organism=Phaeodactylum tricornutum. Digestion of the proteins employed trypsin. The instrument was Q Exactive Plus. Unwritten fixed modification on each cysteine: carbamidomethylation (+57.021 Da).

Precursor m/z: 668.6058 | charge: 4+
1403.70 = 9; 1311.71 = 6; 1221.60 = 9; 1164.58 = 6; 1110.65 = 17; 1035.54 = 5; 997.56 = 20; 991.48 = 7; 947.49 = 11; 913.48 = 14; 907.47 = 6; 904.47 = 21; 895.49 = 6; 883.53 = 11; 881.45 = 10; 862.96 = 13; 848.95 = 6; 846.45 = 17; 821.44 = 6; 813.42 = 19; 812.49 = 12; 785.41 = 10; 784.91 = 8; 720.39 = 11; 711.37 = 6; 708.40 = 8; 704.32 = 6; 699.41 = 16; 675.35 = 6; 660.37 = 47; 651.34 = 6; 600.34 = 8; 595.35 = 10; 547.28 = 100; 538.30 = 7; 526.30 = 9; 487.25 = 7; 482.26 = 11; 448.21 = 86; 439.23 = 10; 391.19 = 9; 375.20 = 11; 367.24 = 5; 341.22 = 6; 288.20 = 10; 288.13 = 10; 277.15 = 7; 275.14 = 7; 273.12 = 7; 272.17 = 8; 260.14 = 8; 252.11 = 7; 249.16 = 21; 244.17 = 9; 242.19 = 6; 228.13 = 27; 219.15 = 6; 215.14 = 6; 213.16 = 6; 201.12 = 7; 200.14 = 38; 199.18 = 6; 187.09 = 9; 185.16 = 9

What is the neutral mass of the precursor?
The calculation (m/z − 1.00728) × 4 returns 2670.394 Da.

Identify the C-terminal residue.
R, arginine.

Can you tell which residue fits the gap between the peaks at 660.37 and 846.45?
With a residue mass of 186.08, tryptophan (W) matches the gap of 186.08.

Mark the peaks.
391.19: y3
448.21: y4
547.28: y5
660.37: y6
846.45: y7
947.49: y8
277.15: b2
1311.71: b10
720.39: b12^2+
784.91: b13^2+
813.42: b14^2+
862.96: b15^2+
913.48: b16^2+
273.12: y2-17
904.47: b16-18^2+
249.16: a2
185.16: int. LV-28
201.12: int. VT
213.16: int. LV
242.19: int. LK
260.14: int. TW-28
288.13: int. TW
785.41: b13^2+ iso1

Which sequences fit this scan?
YLKPLREPWQGAEGVTWLVGTDR
Confidence: very high, 99%

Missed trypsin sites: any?
The sequence shows 1: after R6.

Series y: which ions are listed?
y3, y4, y5, y6, y7 and y8.

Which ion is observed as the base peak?
The ion observed at m/z 547.28 is y5. It represents the last 5 residues (VGTDR), charge 1+.

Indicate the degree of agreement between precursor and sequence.
Taking 668.6052 as the calculated m/z, the error equals +0.9 ppm.